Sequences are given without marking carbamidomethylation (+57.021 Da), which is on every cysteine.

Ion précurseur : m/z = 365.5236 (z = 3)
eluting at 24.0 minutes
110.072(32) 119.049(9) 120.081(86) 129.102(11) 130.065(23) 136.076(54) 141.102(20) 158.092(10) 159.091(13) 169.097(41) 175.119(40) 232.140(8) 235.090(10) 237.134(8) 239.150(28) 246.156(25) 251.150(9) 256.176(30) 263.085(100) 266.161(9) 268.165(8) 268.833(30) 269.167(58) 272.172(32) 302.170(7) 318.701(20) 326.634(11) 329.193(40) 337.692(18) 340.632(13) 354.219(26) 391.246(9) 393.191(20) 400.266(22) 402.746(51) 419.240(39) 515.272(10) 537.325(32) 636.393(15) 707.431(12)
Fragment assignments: y1+ (175.119), y2+ (246.156), y3+ (393.191), b2+ (256.176), b3+ (419.240), y1-NH3+ (158.092), y3-CH4SO+ (329.193), y4-CH4SO+ (515.272), b2-NH3+ (239.150), b2-NH3++ (120.081), a3+ (391.246), imm(Y) (136.076), imm(W) (159.091)
ID: VRYPWM[Oxidation]AR
Match confidence: almost certain
Modified residues: oxidation on M6
Elemental formula: C50H75N15O11S
Explained intensity: 39%
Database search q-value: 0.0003
Source protein: C3/C5 convertase (LOC106602980, A0A1S3RH23)
Taxon: Salmo salar
Neutral mass: 1093.549 Da

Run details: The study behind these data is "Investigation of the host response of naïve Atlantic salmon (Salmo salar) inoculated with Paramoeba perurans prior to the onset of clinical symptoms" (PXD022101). Biological source: Salmo salar. Conditions of this sample: material: blood serum. Digestion was done with trypsin. The mass spectrometer used was Q Exactive, with HCD as the fragmentation method.